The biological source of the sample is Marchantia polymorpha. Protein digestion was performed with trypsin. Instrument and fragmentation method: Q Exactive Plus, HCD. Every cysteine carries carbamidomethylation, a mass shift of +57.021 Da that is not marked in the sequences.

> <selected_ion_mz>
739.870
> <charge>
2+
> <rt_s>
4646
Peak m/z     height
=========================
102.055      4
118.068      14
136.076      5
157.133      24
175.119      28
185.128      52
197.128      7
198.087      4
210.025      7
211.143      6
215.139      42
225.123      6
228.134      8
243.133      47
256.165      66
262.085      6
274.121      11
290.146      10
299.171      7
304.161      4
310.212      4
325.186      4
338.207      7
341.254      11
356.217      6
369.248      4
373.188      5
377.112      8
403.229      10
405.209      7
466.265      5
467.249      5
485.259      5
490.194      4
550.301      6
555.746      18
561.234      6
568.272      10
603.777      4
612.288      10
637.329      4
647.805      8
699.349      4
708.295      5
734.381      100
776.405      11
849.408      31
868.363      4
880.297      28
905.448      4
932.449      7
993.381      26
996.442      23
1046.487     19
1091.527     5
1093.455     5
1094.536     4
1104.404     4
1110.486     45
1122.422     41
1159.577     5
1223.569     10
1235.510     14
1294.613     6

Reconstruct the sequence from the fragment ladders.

At charge 2+, a precursor m/z of 739.870 gives a neutral mass of 1477.725 Da.

The y ladder begins at 19.018 (water plus a proton) and is read from the C-terminus:
y1 175.119: +156.101 = R
y2 290.146: +115.027 = D
y3 403.229: +113.083 = L/I
y4 550.301: +147.072 = F
y5 637.329: +87.028 = S
y6 734.381: +97.052 = P
y7 849.408: +115.027 = D
y8 996.442: +147.034 = M(+15.99)
y9 1110.486: +114.044 = N
y10 1223.569: +113.083 = L/I
y11 1294.613: +71.044 = A
End of the y ladder to MH+: 184.12 = possibly A + L/I

b series, reading in from the N-terminus, initial value a proton (1.007):
b2 185.128: +184.121 = possibly A + L/I
b3 256.165: +71.037 = A
b4 369.248: +113.083 = L/I

Result: [184.121 Da]ALNM(+15.99)DPSFLDR, incomplete where a mass is shown. Read L as L or I.

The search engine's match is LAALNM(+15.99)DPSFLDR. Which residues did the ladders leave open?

184.121: LA, 184.121 by calculation
Total: 1477.724 Da calculated, 1477.725 Da from the precursor.

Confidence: 0.99
Assignments: [(157.13, "a2"), (175.12, "y1"), (185.13, "b2"), (228.13, "internal LN"), (256.17, "b3"), (262.09, "internal NM(+15.99)"), (290.15, "y2"), (299.17, "internal ALN"), (341.25, "a4"), (369.25, "b4"), (377.11, "internal NM(+15.99)D"), (403.23, "y3"), (466.27, "b5-NH3"), (490.19, "internal LNM(+15.99)D"), (550.30, "y4"), (555.75, "y9++"), (603.78, "y10-NH3++"), (612.29, "y10++"), (637.33, "y5"), (647.81, "y11++"), (734.38, "y6"), (849.41, "y7"), (932.45, "y8-CH4SO"), (996.44, "y8"), (1046.49, "y9-CH4SO"), (1093.46, "y9-NH3"), (1110.49, "y9"), (1159.58, "y10-CH4SO"), (1223.57, "y10"), (1294.61, "y11")]